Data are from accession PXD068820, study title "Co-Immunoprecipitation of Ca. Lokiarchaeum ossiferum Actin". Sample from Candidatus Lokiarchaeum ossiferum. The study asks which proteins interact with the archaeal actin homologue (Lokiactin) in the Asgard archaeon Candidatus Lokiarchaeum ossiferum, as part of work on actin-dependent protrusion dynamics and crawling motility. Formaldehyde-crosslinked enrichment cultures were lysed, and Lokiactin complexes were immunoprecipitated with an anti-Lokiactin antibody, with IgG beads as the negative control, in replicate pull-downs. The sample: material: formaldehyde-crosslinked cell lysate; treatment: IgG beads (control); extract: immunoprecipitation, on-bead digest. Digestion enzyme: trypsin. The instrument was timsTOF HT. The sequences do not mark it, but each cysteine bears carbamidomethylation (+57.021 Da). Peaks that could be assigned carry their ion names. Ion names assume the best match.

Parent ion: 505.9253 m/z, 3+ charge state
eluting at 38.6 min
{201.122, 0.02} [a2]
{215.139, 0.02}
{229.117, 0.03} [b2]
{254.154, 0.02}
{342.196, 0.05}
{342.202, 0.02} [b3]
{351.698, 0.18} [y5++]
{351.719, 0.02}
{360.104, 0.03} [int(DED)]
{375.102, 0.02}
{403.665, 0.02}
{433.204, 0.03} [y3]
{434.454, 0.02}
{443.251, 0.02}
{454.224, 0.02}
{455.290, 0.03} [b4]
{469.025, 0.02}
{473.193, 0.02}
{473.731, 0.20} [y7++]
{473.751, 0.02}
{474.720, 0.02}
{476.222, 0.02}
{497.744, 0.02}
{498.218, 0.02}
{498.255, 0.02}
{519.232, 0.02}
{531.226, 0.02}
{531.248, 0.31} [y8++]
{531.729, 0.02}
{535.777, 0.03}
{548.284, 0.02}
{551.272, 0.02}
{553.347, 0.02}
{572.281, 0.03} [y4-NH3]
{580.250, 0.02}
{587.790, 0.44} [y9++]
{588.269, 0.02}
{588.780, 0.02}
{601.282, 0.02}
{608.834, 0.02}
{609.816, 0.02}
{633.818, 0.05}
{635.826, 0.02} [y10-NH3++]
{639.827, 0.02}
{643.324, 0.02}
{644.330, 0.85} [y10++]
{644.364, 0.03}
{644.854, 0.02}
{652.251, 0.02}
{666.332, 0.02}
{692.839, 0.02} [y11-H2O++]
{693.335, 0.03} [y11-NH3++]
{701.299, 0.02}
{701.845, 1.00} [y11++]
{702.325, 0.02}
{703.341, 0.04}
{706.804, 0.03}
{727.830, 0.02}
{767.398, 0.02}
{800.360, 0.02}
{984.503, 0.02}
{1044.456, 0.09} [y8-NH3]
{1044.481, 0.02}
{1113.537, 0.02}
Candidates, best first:
#1 IDLIDEDIREER (confident)
Chemical formula: C63H106N18O25
Calculated monoisotopic mass: 1514.7577 Da
Protein: GTP-binding protein (NEF87_000693, A0ABY6HLM2)
Species: Candidatus Lokiarchaeum